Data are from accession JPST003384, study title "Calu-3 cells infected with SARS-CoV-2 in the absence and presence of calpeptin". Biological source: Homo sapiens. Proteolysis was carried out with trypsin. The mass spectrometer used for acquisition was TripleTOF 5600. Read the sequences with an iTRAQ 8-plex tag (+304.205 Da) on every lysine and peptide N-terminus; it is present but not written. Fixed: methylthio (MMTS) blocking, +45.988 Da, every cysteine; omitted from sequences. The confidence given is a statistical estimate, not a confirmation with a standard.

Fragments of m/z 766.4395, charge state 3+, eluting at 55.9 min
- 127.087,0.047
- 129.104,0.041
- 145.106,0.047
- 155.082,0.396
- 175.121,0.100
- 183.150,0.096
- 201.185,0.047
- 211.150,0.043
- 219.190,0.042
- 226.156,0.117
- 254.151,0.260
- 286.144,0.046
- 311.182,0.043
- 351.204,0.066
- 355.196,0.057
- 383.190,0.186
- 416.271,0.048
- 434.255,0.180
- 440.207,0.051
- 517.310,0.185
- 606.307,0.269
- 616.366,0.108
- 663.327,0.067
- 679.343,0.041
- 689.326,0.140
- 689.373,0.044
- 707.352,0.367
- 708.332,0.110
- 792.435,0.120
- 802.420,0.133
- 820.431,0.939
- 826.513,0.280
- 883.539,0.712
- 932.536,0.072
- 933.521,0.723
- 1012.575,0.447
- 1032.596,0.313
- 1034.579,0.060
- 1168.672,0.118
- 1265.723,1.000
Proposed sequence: EGDTIIVPGVEGPIVTQIR
Certainty: 99%
PTMs: only the fixed ones; Elemental formula: C95[13C]7H173N26[15N]O32; Error: +0.9 ppm; Explained intensity: 84%; Bonds covered: 13 of 18; Protein's organism: Homo sapiens; Measured neutral mass: 2296.297 Da
Peak labels:
1265.723  y12
820.431  b5
933.521  b6
883.539  y8
1012.575  y9
155.082  internal-PG
707.352  b4
1032.596  b7
826.513  y7
606.307  b3
254.151  internal-VPG
383.190  internal-PGVE
517.310  y4
434.255  b1
802.420  b5-H2O
1168.672  y11
616.366  y5
175.121  y1
932.536  y18++
127.087  internal-PG-CO